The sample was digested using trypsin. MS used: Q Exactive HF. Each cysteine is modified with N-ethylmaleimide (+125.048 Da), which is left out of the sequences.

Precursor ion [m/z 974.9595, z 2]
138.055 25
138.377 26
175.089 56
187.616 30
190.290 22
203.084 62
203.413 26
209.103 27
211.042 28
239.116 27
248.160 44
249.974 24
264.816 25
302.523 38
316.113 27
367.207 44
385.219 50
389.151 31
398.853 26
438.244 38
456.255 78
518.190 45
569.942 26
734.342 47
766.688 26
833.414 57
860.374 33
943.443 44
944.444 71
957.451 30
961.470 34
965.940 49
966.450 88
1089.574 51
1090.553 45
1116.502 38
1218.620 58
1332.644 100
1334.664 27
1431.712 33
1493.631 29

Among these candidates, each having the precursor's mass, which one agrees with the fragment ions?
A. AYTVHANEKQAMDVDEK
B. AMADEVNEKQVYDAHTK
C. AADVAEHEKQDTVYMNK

Option B: AMADEVNEKQVYDAHTK.

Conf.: very strong
Ions assigned: 175.09: a2, 203.08: b2, 209.10: AH internal, 248.16: y2, 316.11: ADE internal, 367.21: y3-18, 385.22: y3, 389.15: b4, 438.24: y4-18, 456.26: y4, 518.19: b5, 734.34: y6, 833.41: y7, 944.44: y8-17, 961.47: y8, 965.94: precursor-18^2, 966.45: precursor-17^2, 1089.57: y9, 1116.50: b10, 1218.62: y10, 1332.64: y11, 1431.71: y12, 1493.63: b13